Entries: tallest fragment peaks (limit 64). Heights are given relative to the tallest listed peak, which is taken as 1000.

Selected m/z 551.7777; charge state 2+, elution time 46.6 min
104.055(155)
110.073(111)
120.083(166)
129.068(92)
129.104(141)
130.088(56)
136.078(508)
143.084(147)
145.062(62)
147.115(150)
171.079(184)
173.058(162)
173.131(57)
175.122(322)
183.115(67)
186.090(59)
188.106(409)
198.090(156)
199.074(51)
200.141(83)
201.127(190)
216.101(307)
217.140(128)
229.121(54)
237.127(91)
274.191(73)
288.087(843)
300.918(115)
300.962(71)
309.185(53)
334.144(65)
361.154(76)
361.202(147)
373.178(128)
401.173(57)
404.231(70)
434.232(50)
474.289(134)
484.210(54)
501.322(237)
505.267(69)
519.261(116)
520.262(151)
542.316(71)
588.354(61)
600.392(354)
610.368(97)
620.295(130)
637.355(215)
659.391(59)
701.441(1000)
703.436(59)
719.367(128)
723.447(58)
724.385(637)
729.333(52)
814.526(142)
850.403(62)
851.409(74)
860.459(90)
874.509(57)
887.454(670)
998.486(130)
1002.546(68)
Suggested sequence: NTYSYLWR (confidence 99%)
Mods: none; Theoretical neutral mass: 1101.5243 Da; Precursor neutral mass: 1101.541 Da; Order not shown by the fragments: N1-T2
Labelled peaks:
104.055(155) unassigned
110.073(111) unassigned
120.083(166) unassigned
129.068(92) unassigned
129.104(141) unassigned
130.088(56) unassigned
136.078(508) Imm-Y
143.084(147) unassigned
145.062(62) unassigned
147.115(150) unassigned
171.079(184) unassigned
173.058(162) unassigned
173.131(57) unassigned
175.122(322) y1
183.115(67) unassigned
186.090(59) unassigned
188.106(409) a2
198.090(156) b2-18
199.074(51) b2-17
200.141(83) unassigned
201.127(190) unassigned
216.101(307) b2
217.140(128) unassigned
229.121(54) unassigned
237.127(91) unassigned
274.191(73) unassigned
288.087(843) unassigned
300.918(115) unassigned
300.962(71) unassigned
309.185(53) unassigned
334.144(65) unassigned
361.154(76) b3-18
361.202(147) y2
373.178(128) unassigned
401.173(57) unassigned
404.231(70) unassigned
434.232(50) unassigned
474.289(134) y3
484.210(54) unassigned
501.322(237) unassigned
505.267(69) unassigned
519.261(116) unassigned
520.262(151) unassigned
542.316(71) unassigned
588.354(61) unassigned
600.392(354) unassigned
610.368(97) unassigned
620.295(130) unassigned
637.355(215) y4
659.391(59) unassigned
701.441(1000) unassigned
703.436(59) unassigned
719.367(128) unassigned
723.447(58) unassigned
724.385(637) y5
729.333(52) unassigned
814.526(142) unassigned
850.403(62) unassigned
851.409(74) unassigned
860.459(90) unassigned
874.509(57) unassigned
887.454(670) y6
998.486(130) unassigned
1002.546(68) unassigned
Further peaks fit a co-eluting peptide: DGDITVNIVR, charge 2, m/z 551.31; its peaks: 173.058 b2, 274.191 y2, 288.087 b3, 401.173 b4, 501.322 y4, 600.392 y5, 701.441 y6, 814.526 y7

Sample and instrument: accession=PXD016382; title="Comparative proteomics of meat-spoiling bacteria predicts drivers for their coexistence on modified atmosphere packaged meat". Sample details: material: bacterial cells; medium: meat simulation medium; time: exponential growth phase. Peptides were generated by digestion with trypsin. The measurements used Q Exactive HF-X as the mass spectrometer and HCD for fragmentation.